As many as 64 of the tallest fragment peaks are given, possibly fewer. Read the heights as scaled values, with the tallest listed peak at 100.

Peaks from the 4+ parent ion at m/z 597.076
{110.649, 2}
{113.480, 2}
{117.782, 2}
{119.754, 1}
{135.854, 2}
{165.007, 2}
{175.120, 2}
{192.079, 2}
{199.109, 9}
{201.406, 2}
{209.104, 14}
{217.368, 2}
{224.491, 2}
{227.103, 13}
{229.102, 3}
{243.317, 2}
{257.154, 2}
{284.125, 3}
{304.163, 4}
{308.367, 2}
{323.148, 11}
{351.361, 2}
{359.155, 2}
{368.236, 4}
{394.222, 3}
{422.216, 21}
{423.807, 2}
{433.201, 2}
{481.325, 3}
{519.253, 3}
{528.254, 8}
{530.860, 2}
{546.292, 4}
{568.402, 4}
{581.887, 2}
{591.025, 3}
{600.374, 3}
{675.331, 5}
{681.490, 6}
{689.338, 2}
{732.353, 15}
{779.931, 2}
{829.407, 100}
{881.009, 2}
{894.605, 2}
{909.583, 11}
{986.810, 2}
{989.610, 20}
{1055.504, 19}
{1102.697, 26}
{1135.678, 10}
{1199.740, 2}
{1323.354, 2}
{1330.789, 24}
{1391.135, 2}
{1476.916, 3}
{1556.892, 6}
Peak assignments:
175.120 → y1
304.163 → y2
433.201 → y3
546.292 → y4
675.331 → y5
732.353 → y6
829.407 → y7
1055.504 → y9
528.254 → y9^2
209.104 → b2
323.148 → b3
422.216 → b4
989.610 → b7
1102.697 → b8
368.236 → b8^3
1199.740 → b9
600.374 → b9^2
1330.789 → b10
1556.892 → b12
519.253 → y9-H2O^2
394.222 → a4
199.109 → internal PE-CO
227.103 → internal PE
229.102 → internal PM
284.125 → internal EPG
568.402 → internal PLK(tmt)
681.490 → internal PLK(tmt)L
909.583 → internal PLK(tmt)LPM
Suggested sequence: AHNVPLK(tmt)LPMPEPGELEER [very high]
Chemical formula: C103[13C]4H174N27[15N]O31S | Calculated monoisotopic mass: 2384.2725 Da | Intensity explained: 84% | Backbone bonds with an ion: 14 of 18 | Observed mass: 2384.275 Da | Residues whose order the peaks leave open: A1-H2, P5-K7, P11-E12

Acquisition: Species of origin: Mus musculus. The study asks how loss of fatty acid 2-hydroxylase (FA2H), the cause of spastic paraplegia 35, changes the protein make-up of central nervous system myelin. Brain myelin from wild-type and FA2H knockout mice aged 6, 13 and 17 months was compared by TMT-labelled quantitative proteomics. The sample: material: brain myelin; mixed conditions: wild type and FA2H knockout at 6, 13 and 17 months. The digest was prepared with trypsin. Mass spectrometer: LTQ Orbitrap Velos. These are deconvoluted peaks, so an ion of higher charge, the precursor included, can appear at its 1+ m/z.